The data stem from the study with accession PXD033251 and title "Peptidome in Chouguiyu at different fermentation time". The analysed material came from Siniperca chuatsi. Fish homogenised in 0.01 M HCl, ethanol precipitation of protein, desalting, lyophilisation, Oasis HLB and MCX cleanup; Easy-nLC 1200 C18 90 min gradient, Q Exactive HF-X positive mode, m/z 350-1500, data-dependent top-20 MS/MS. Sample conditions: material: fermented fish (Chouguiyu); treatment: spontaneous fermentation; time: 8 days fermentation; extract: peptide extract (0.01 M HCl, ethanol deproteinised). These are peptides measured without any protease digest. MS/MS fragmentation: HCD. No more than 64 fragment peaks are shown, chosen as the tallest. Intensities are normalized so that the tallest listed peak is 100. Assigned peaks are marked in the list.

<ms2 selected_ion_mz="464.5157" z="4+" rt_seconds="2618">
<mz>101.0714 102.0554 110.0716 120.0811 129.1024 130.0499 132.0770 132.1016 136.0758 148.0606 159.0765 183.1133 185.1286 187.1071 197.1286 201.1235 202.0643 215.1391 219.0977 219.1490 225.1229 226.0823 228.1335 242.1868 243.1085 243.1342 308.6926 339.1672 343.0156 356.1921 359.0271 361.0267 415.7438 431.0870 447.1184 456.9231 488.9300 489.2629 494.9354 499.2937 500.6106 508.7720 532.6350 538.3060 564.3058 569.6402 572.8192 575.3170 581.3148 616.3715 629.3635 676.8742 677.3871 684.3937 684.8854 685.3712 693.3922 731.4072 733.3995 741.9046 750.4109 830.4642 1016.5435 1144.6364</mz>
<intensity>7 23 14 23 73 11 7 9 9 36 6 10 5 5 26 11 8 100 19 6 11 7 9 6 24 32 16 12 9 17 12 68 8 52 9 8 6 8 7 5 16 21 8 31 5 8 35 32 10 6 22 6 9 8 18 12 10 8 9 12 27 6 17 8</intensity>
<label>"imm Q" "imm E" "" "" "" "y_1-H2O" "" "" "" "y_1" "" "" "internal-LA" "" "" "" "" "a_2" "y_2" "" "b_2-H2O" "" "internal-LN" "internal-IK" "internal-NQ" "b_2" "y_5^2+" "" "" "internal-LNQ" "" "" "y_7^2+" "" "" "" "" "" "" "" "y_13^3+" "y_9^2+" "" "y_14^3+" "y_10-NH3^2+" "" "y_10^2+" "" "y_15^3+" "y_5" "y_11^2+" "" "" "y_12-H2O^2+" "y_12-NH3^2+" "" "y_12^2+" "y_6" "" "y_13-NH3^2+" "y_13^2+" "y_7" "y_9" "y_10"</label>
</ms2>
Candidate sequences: {"LELNQIKGEVDRKLAE": 0.99}
Calculated mass: 1854.0211 Da | Share of listed intensity explained: 54% | Cleavages seen: 12 of 15 | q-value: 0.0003 | Stretches of unproven order: G8-E9, R12-L14